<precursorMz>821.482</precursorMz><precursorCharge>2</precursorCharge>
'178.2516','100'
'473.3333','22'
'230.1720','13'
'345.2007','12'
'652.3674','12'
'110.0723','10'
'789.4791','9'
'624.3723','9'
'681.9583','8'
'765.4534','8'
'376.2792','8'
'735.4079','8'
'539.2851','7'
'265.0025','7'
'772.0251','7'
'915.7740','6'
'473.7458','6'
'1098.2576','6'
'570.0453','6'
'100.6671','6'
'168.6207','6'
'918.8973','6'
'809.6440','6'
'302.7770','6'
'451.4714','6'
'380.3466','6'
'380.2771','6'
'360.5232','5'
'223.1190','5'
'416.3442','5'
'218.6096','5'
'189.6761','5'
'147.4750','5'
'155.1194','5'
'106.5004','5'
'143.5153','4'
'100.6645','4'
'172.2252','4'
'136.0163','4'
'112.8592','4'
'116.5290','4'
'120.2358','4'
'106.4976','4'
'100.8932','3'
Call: (+229.16)-DHGIIM(+15.99)VGTPK(+229.16)
Match confidence: 99%
Molecular formula: C67[13C]8H126N16[15N]2O20S
Calculated monoisotopic mass: 1640.9326 Da
Explained intensity: 29%
Taxon: Desulfitobacterium hafniense
Observed mass: 1640.949 Da
Stretches of unproven order: H2-G3, M6-T9
Assignments: {"376.2792": "y1", "473.3333": "y2", "345.2007": "b1", "539.2851": "b3", "652.3674": "b4", "765.4534": "b5", "624.3723": "a4", "789.4791": "p-CH4SO++", "110.0723": "Imm-H", "230.1720": "cleaved tag"}

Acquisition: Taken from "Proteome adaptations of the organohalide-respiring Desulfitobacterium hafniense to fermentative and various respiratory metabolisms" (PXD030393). Sample from Desulfitobacterium hafniense DCB-2. enzyme=trypsin. Peptides were fragmented with HCD and the spectra were recorded on Orbitrap Fusion Lumos.